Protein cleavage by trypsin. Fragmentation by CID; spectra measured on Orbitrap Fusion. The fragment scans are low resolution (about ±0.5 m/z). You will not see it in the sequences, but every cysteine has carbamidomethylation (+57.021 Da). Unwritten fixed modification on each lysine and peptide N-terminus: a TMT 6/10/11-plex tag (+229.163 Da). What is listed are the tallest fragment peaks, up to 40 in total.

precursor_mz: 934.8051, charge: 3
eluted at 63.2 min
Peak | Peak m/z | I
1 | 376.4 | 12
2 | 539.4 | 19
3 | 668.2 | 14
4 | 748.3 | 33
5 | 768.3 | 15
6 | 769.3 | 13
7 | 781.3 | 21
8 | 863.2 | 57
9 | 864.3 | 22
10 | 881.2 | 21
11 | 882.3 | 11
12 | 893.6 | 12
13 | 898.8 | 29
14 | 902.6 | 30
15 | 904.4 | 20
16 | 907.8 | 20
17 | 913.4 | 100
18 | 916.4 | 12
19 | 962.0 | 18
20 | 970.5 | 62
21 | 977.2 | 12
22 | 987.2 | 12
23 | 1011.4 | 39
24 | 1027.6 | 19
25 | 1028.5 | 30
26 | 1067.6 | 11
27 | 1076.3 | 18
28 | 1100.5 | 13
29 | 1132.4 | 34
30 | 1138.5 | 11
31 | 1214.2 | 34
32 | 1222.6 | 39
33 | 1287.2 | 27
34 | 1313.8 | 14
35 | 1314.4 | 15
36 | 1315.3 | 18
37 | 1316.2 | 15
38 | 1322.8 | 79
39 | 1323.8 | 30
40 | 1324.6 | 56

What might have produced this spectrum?
EGCGDDNVCNSNLKLEYK
Posterior probability: 0.99
Could also be: -

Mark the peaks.
376.4: y1 | 539.4: y2 | 668.2: y3 | 748.3: b5 | 781.3: y4 | 863.2: b6 | 864.3: b6 M+1 | 904.4: y11-18(2+) | 913.4: y11(2+) | 970.5: y12(2+) | 977.2: b7 | 1011.4: b14(2+) | 1028.5: y13(2+) | 1076.3: b8 | 1132.4: b16(2+) | 1138.5: y5 | 1214.2: b17(2+) | 1222.6: y17(2+)